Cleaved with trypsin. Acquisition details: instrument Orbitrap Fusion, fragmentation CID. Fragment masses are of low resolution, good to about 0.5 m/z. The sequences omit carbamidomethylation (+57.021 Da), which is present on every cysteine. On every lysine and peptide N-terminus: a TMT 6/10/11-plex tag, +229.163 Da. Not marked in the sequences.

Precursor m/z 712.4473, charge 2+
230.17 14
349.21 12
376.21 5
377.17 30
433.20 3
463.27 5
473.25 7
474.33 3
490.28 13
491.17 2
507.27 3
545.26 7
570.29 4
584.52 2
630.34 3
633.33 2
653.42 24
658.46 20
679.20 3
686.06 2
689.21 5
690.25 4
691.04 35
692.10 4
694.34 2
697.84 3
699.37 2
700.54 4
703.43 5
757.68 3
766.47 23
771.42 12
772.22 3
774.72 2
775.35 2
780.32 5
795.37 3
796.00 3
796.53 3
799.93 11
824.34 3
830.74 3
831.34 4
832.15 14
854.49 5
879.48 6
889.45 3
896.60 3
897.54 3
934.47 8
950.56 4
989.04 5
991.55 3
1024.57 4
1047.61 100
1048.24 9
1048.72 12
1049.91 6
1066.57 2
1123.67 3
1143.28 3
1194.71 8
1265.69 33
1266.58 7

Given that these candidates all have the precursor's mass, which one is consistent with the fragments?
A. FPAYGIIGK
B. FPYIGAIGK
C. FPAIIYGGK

Result: C, FPAIIYGGK.

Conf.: confident
Fragment ions: 349.21 = a1+, 376.21 = y1+, 377.17 = b1+, 433.20 = y2+, 473.25 = y3-NH3+, 490.28 = y3+, 491.17 = y3+ isotope, 545.26 = b3+, 630.34 = a4+, 653.42 = y4+, 658.46 = b4+, 703.43 = parent-H2O++, 766.47 = y5+, 771.42 = b5+, 772.22 = b5+ isotope, 879.48 = y6+, 934.47 = b6+, 950.56 = y7+, 991.55 = b7+, 1047.61 = y8+